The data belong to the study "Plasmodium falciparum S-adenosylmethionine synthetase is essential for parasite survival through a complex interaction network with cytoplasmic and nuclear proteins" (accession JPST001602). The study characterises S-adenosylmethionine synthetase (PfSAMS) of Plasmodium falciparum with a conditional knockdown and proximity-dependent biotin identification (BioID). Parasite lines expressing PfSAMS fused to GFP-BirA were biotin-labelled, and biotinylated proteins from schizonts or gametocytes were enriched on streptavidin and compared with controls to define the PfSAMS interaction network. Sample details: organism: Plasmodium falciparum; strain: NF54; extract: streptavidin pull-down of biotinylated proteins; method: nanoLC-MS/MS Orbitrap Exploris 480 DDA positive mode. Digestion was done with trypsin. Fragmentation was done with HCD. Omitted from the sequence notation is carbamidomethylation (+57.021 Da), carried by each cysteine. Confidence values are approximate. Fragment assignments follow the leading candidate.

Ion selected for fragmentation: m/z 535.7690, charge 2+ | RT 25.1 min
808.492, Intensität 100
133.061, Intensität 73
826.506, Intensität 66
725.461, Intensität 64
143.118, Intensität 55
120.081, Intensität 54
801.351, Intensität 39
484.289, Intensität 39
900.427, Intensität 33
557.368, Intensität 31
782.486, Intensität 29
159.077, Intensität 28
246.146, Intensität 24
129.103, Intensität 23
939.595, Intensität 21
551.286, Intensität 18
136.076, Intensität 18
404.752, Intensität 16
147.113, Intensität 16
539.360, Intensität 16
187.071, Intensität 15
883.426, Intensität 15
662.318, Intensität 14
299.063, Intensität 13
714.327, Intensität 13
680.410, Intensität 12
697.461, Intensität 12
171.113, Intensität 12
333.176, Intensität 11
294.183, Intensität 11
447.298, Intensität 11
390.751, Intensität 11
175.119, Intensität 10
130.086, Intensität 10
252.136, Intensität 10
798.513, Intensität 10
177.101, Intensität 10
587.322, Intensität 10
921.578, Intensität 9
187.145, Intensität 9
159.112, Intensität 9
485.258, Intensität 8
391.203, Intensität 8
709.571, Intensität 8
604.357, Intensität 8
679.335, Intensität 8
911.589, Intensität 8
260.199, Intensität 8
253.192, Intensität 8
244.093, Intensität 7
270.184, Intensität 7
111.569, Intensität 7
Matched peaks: 175.119 [y1 +R] | 485.258 [y3 +FY] | 714.327 [y5 +ND] | 801.351 [y6 +S] | 900.427 [y7 +V] | 171.113 [b2 +GI] | 270.184 [b3 +V] | 143.118 [a2] | 120.081 [immonium F] | 136.076 [immonium Y]
Assignment: GIVSNDFYR
Est. probability: 98%
Modifications: none
Chemical formula: C48H71N13O15
Calculated monoisotopic mass: 1069.5193 Da
Precursor mass error: +3.9 ppm
Matched intensity: 23%
Backbone bonds with an ion: 5 of 8
Order not fixed by the main ion series: G1-I2, N5-D6, F7-Y8